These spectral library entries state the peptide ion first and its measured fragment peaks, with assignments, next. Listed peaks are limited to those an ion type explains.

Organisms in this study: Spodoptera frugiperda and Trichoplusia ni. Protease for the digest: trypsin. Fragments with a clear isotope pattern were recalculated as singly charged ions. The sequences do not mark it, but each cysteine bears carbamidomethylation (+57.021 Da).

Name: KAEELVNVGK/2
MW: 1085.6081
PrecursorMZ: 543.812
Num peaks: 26
129.103 36 y(1)-H2O
130.086 3 y(1)-NH3
147.113 8 y(1)
183.113 3 b(2)-NH3
186.124 5 y(2)-H2O
200.140 5 b(2)
204.135 18 y(2)
303.203 6 y(3)
311.174 3 b(3)-H2O
330.131 3 int(AEE)
400.221 3 y(4)-NH3
417.246 10 y(4)
443.215 3 int(AEEL)
516.316 6 y(5)
534.812 2 p-H2O^2
571.315 5 b(5)
629.401 5 y(6)
670.381 7 b(6)
758.438 7 y(7)
767.396 4 b(7)-NH3
784.421 13 b(7)
883.487 5 b(8)
887.485 28 y(8)
940.519 5 b(9)
958.523 38 y(9)
1086.621 100 p
Confidence: 99%

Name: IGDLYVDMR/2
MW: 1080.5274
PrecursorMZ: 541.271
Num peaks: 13
136.076 8 immonium Y
171.112 9 b(2)
175.118 7 y(1)
201.123 20 int(DL-CO)
229.120 5 int(DL)
286.140 55 b(3)
306.160 56 y(2)
421.191 6 y(3)
520.256 20 y(4)
683.317 56 y(5)
796.400 20 y(6)
911.428 44 y(7)
968.454 100 y(8)
Confidence: 99%

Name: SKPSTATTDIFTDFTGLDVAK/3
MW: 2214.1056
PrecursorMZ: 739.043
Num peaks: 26
120.081 72 immonium F
129.103 50 y(1)-H2O
216.134 30 b(2)
217.082 7 int(TD)
218.149 20 y(2)
221.128 6 int(FT-CO)
249.123 7 int(FT)
286.139 14 int(PST)
317.218 15 y(3)
364.150 11 int(FTD)
387.184 6 int(TGLD)
432.243 25 y(4)
458.225 5 int(PSTAT)
572.305 5 b(6)
602.352 45 y(6)
673.345 5 b(7)
703.401 68 y(7)
850.466 57 y(8)
871.420 6 b(9)-H2O
889.428 100 b(9)
965.496 87 y(9)
991.477 6 y(19)-H2O^2
1002.509 54 b(10)
1066.537 82 y(10)
1195.592 5 y(11)-H2O
1213.608 22 y(11)
Confidence: 99%

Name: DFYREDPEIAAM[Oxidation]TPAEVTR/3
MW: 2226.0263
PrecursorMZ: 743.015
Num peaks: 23
175.119 3 y(1)
219.080 3 int(AM[Oxidation])
227.104 3 int(PE)
235.107 6 a(2)
249.090 3 int(M[Oxidation]T)
336.688 3 y(6)^2
375.236 3 y(3)
504.276 3 y(4)
526.724 4 b(8)^2
575.315 7 y(5)
618.783 8 b(10)^2
672.367 67 y(6)
773.418 25 y(7)
826.338 43 b(6)
856.455 12 y(8)-CH4SO
920.442 20 y(8)
991.481 3 y(9)
998.535 6 y(10)-CH4SO
1024.440 3 a(8)
1052.433 100 b(8)
1165.520 22 b(9)
1236.559 10 b(10)
1307.589 11 b(11)
Confidence: 99%